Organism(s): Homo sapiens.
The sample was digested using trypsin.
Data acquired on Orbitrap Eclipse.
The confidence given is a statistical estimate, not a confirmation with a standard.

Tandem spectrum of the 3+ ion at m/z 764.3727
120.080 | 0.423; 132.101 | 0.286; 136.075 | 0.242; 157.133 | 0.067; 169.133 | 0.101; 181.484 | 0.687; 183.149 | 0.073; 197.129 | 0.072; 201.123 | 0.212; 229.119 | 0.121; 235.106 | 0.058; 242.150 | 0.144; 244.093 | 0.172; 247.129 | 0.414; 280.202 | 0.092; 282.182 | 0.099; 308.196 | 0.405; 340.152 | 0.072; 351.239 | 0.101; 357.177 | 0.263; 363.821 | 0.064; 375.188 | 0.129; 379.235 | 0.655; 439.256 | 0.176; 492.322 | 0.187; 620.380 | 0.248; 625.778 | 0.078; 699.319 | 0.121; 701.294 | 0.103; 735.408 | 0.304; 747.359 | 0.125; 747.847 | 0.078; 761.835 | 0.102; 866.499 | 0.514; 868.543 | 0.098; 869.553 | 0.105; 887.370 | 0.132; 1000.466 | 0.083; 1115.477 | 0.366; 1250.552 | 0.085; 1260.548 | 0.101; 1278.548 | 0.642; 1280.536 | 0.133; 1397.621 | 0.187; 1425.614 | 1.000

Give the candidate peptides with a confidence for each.
1) FSEAEHWLDYFPPLAIQDL: 99%

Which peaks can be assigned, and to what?
120.08 -> immonium F, 132.10 -> y1, 136.08 -> immonium Y, 229.12 -> y2-H2O, 235.11 -> b2, 242.15 -> internal-IQ, 244.09 -> internal-QD, 247.13 -> y2, 282.18 -> internal-PLA, 308.20 -> internal-PPL, 357.18 -> y3-H2O, 375.19 -> y3, 379.24 -> internal-PPLA, 492.32 -> internal-PPLAI, 620.38 -> internal-PPLAIQ, 701.29 -> b6, 761.84 -> b12++, 866.50 -> y8, 887.37 -> b7, 1000.47 -> b8, 1115.48 -> b9, 1250.55 -> a10, 1260.55 -> b10-H2O, 1278.55 -> b10, 1397.62 -> a11, 1425.61 -> b11

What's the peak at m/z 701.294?
The peak at m/z 701.294 is the ion b6, which here means the first 6 residues (FSEAEH), charge 1+.

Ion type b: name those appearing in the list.
b2, b6, b7, b8, b9, b10, b11 and b12.

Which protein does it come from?
Leucine--tRNA ligase, cytoplasmic (LARS1, Q9P2J5), residues 174 to 192.